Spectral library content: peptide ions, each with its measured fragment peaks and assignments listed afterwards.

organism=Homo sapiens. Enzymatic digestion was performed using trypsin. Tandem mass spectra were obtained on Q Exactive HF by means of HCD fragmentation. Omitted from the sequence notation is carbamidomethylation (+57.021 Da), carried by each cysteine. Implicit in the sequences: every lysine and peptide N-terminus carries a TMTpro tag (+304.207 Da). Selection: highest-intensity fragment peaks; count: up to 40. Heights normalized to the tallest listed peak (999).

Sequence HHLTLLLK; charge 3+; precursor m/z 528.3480
-----
110.072; 896 (imm H)
187.144; 50 (int LT-CO)
213.905; 44
215.139; 67 (int LT)
223.156; 38 (int HL-CO)
230.170; 91
233.180; 57
251.150; 82 (int HL)
268.175; 33
276.172; 190
290.170; 535 (b2(2+))
305.214; 130 (tag ion)
310.213; 36 (int LTL-H2O)
323.225; 62
328.222; 42 (int LTL)
332.714; 130
334.188; 43
346.712; 185 (b3(2+))
375.221; 68
388.230; 559 (b4-H2O(2+))
397.236; 233 (b4(2+))
414.279; 165 (a1)
430.775; 78
441.272; 36
442.274; 999 (b1)
444.773; 93 (b5-H2O(2+))
451.320; 532 (y1)
453.778; 89 (b5(2+))
508.341; 41
551.338; 71 (a2)
564.405; 493 (y2)
579.333; 264 (b2)
621.427; 35
677.489; 235 (y3)
692.413; 36 (b3)
790.573; 97 (y4)
891.620; 105 (y5)
895.538; 56
896.536; 68
901.552; 90
-----
ID confidence: almost certain

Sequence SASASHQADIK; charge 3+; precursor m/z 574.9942
-----
101.071; 70 (imm Q)
110.072; 999 (imm H)
197.103; 46
213.789; 49
230.170; 69
233.181; 75
266.125; 53 (int HQ)
305.215; 78 (tag ion)
392.248; 45 (b1)
409.228; 105
414.220; 72 (b6-H2O(2+))
423.226; 107 (b6(2+))
430.762; 41 (y5-H2O(2+))
431.739; 220
451.321; 410 (y1)
463.284; 42 (b2)
487.255; 203 (b7(2+))
508.297; 35 (y6(2+))
522.774; 41 (b8(2+))
550.317; 106 (b3)
564.405; 308 (y2)
569.320; 46 (precursor-NH3(3+))
580.288; 160 (b9(2+))
593.361; 48 (a4)
620.282; 87
621.354; 219 (b4)
679.433; 209 (y3)
680.379; 54
690.376; 197 (b5-H2O)
706.371; 57
708.386; 606 (b5)
750.469; 326 (y4)
757.344; 58
781.421; 49
781.922; 74
784.927; 45
817.450; 54 (a6)
845.447; 77 (b6)
861.505; 94 (y5-NH3)
878.530; 83 (y5)
-----
ID confidence: almost certain

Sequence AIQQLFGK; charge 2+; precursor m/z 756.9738
-----
230.170; 317
233.181; 308
305.215; 332 (tag ion)
348.257; 237 (a1)
376.252; 999 (b1)
376.287; 68
388.288; 81
404.283; 162
451.320; 412 (y1)
461.342; 111 (a2)
477.299; 66
489.336; 478 (b2)
508.342; 604 (y2)
517.369; 80
589.398; 75 (a3)
617.395; 458 (b3)
634.423; 96
655.411; 588 (y3)
717.462; 114 (a4)
745.453; 582 (b4)
768.494; 314 (y4)
830.547; 90 (a5)
858.537; 440 (b5)
879.529; 97 (y5-NH3)
896.558; 110 (y5)
897.512; 74
923.554; 91
977.610; 62 (a6)
1005.605; 230 (b6)
1007.586; 84 (y6-NH3)
1024.612; 156 (y6)
1062.623; 106 (b7)
1137.697; 109 (y7)
1208.734; 100
1334.778; 62
1335.778; 73
1340.807; 103
1351.805; 549
1357.826; 538
1358.825; 629
-----
ID confidence: almost certain

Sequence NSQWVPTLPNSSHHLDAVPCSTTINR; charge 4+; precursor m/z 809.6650
-----
110.072; 64 (imm H)
159.092; 881 (imm W)
175.119; 58 (y1)
181.097; 169 (int PT-H2O)
187.087; 67
199.108; 87 (int PT)
294.181; 76
410.718; 130
419.258; 96 (b1)
451.321; 96
474.733; 101 (y8(2+))
506.290; 104 (b2)
523.227; 48 (int PNSSH)
523.318; 47
606.354; 66 (a3)
616.339; 55 (b3-H2O)
634.349; 999 (b3)
660.286; 57 (int PNSSHH)
691.373; 120 (y6)
703.371; 50
790.441; 121
792.435; 125 (a4)
820.429; 556 (b4)
834.413; 47
851.406; 54 (y7)
919.498; 274 (b5)
948.458; 675 (y8)
971.471; 47
1003.482; 263 (y18(2+))
1047.528; 60 (y9)
1058.503; 89
1118.564; 148 (y10)
1159.074; 296 (y21(2+))
1199.586; 59
1233.591; 120 (y11)
1270.620; 50
1346.675; 115 (y12)
1369.690; 110
1458.780; 48
1483.735; 106 (y13)
-----
ID confidence: almost certain